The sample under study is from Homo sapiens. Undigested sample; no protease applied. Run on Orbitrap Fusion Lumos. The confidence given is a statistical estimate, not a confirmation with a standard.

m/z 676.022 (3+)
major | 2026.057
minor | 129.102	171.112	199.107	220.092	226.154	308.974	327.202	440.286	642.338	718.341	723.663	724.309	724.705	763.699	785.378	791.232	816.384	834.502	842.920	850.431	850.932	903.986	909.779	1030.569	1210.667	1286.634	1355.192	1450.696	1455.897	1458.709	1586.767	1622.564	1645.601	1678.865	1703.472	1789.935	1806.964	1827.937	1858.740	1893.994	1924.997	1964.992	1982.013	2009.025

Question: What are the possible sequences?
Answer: TPKIQVYSRHPAENGKSN (confidence 99%)

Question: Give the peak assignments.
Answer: 2026.057 [prec]; 1827.937 [y16]; 1586.767 [y14]; 1893.994 [b17]; 1924.997 [y17]; 1789.935 [b16-NH3]; 1678.865 [b15]; 1806.964 [b16]; 816.384 [y8]; 903.986 [b16++]; 1458.709 [y13]; 642.338 [y17+++]; 327.202 [b3]; 440.286 [b4]; 785.378 [y14-NH3++]; 850.431 [y15++]; 171.112 [a2]; 199.107 [b2]; 220.092 [y2]; 1210.667 [b10]